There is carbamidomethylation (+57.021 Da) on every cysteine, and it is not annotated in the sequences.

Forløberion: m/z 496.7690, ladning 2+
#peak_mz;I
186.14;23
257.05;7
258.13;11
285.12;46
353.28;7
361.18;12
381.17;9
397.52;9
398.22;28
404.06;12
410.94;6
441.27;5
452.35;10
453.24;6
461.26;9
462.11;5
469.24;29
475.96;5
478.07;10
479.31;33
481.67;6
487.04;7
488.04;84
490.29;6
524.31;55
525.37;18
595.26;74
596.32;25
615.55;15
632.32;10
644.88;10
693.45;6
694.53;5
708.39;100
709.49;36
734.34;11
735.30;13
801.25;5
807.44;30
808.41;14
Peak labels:
b(2)	186.14
a(3)	257.05
b(3)	285.12
y(2)	361.18
b(4)-NH3	381.17
b(4)	398.22
a(5)	441.27
y(7)^2	461.26
b(5)	469.24
parent-H2O^2	488.04
y(3)	524.31
y(3) isotope	525.37
y(4)	595.26
y(4) isotope	596.32
b(6)	632.32
y(5)	708.39
y(5) isotope	709.49
b(7)-NH3	801.25
y(6)	807.44
y(6) isotope	808.41
Suggested sequence: ANVLAYWR - confident, 99%
Modified residues: none; Formula: C47H69N13O11; Intensity explained: 76%; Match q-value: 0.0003; Protein: glycine--tRNA ligase (KP509_20G009400, A0A8T2SFW8)

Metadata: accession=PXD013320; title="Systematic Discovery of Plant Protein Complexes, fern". The origin of the sample is Ceratopteris richardii. The sample: run type: fraction series; material: frond extract; extract: native extract, size exclusion chromatography. The sample was digested using trypsin. The spectra were recorded on Orbitrap Fusion. MS2 resolution: low (0.5 m/z tolerance).